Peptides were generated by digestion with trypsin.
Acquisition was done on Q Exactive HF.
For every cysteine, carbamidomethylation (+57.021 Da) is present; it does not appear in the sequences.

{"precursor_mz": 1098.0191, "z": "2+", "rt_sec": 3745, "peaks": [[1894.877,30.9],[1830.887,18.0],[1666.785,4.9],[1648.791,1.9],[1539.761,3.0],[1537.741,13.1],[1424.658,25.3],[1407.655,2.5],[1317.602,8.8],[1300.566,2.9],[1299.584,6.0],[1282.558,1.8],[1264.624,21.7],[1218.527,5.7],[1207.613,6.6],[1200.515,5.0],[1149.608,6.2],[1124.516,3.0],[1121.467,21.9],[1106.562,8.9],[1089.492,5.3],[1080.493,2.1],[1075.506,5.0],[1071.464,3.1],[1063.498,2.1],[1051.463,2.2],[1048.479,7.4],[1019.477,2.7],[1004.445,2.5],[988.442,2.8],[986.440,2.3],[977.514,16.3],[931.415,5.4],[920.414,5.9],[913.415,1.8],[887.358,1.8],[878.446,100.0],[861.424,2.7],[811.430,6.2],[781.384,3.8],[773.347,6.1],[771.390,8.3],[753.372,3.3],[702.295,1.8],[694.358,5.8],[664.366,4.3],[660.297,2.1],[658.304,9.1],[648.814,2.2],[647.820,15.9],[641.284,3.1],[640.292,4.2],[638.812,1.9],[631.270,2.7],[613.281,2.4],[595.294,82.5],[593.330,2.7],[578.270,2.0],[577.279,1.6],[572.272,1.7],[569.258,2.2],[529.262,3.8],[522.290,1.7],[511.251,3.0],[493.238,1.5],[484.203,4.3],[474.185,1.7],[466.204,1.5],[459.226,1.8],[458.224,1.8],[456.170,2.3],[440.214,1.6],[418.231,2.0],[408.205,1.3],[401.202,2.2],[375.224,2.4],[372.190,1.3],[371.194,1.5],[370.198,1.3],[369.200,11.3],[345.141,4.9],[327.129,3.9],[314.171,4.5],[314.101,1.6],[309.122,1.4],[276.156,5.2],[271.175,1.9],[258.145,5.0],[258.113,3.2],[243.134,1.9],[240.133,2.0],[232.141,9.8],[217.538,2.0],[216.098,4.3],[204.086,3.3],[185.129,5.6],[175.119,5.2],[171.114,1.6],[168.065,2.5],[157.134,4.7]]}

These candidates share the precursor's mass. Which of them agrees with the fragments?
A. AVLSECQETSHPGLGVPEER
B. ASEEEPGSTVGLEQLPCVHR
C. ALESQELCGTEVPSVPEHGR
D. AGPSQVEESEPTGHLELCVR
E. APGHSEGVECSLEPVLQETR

The answer is C, ALESQELCGTEVPSVPEHGR. The matched b and y ions number 3 for A, 1 for B, 25 for C, 1 for D and 1 for E.

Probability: 99%
Peak identities: y8 at 878.446; y5 at 595.294; y13 at 1424.658; y12 at 1264.624; y9 at 977.514; y14 at 1537.741; y3 at 369.200; y2 at 232.141; b6 at 658.304; y10 at 1106.562; b12 at 1317.602; b7 at 771.390; y11 at 1207.613; b12-18 at 1299.584; y6 at 694.358; b11 at 1218.527; b2 at 185.129; b8 at 931.415; b10 at 1089.492; y1 at 175.119; b11-18 at 1200.515; y15 at 1666.785; int. ESQ at 345.141; a2 at 157.134; b3 at 314.171; int. SQ at 216.098; b6-18 at 640.292; int. ESQ-18 at 327.129; b5 at 529.262; y7 at 781.384; b7-18 at 753.372; b6-17 at 641.284; b10-18 at 1071.464; b5-18 at 511.251; b12-17 at 1300.566; b9 at 988.442; y8-17 at 861.424; b4 at 401.202; y5-17 at 578.270; int. LE at 243.134; y15-18 at 1648.791; b8-18 at 913.415; int. LESQ at 458.224; int. ESQE at 474.185; y5-18 at 577.279; int. QEL at 371.194